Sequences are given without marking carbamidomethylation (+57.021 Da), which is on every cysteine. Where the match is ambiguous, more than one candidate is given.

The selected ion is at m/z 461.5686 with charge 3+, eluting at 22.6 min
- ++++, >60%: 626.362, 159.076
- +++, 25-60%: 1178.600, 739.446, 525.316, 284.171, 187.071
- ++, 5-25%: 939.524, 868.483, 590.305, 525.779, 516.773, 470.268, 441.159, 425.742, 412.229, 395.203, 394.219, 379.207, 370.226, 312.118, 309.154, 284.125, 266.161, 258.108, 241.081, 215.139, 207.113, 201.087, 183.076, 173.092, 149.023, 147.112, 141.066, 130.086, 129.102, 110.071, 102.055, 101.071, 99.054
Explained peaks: 101.071 immonium Q; 102.055 immonium E; 110.071 immonium H; 129.102 y_1-H2O; 130.086 y_1-NH3; 147.112 y_1; 159.076 a_2; 173.092 internal EA-CO; 183.076 internal EA-H2O; 187.071 b_2; 201.087 internal EA; 215.139 internal LT; 258.108 internal QE; 266.161 y_2-H2O; 284.171 y_2; 370.226 y_6++; 379.207 internal LQH; 394.219 y_3-H2O; 395.203 y_3-NH3; 412.229 y_3; 425.742 y_7-H2O++; 470.268 y_8++; 525.316 y_4; 525.779 y_9-H2O++; 590.305 y_10-NH3++; 626.362 y_5; 739.446 y_6; 868.483 y_7; 939.524 y_8
Peptide call: DAQEAELTLQHK
Certainty: 0.99
Share of listed intensity explained: 81%
Bond coverage: 9 of 11
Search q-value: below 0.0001
Species: Sordaria macrospora
Residues whose order the peaks leave open: D1-A2, Q3-E4

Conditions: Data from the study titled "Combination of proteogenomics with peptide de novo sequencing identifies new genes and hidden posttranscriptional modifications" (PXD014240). Biological source: Sordaria macrospora. Recorded for this sample: strain: R19027 (wild type); genotype: wild type; genome: PRJNA391581; material: mycelium; time: 7 days; medium: BMM liquid medium; method: trypsin digestion, pH 8. The proteins had been digested by trypsin.